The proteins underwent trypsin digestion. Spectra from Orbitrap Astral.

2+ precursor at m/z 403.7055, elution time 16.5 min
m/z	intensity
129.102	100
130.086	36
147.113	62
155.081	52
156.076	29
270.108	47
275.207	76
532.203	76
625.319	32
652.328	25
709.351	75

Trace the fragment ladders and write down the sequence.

Since the precursor at m/z 403.7055 has charge 2+, its neutral mass is 805.396 Da.

The y-ion series, read from the C-terminus, with a start of 19.018 (water plus a proton):
y1 147.113: +128.095 = K
y2 275.207: +128.094 = K
y(n) 652.328: +377.121 = an unassigned stretch
y(n) 709.351: +57.023 = G
From the last y ion to the intact peptide (MH+): 97.05 = P

From the N-terminus, the b series, with one proton (1.007) as its origin:
b2 155.081: +154.074 = a mass that would fit G + P
b3 270.108: +115.027 = D
b5 532.203: +262.095 = a mass that would fit D + F, or M + M
From the last b ion to the whole peptide (MH+ - H2O): 256.19 = perhaps K + K

These singly charged ions give only part of the sequence: PGD{262.095}KK.

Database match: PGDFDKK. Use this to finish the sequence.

262.095 Da is FD, whose residues add up to 262.095.
Peptide mass: 805.397 Da (calculated).

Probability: 0.99
Annotated peaks:
ion	m/z
y1	147.113
y2	275.207
y5	652.328
y6	709.351
b2	155.081
b3	270.108
b5	532.203
y1-H2O	129.102
y1-NH3	130.086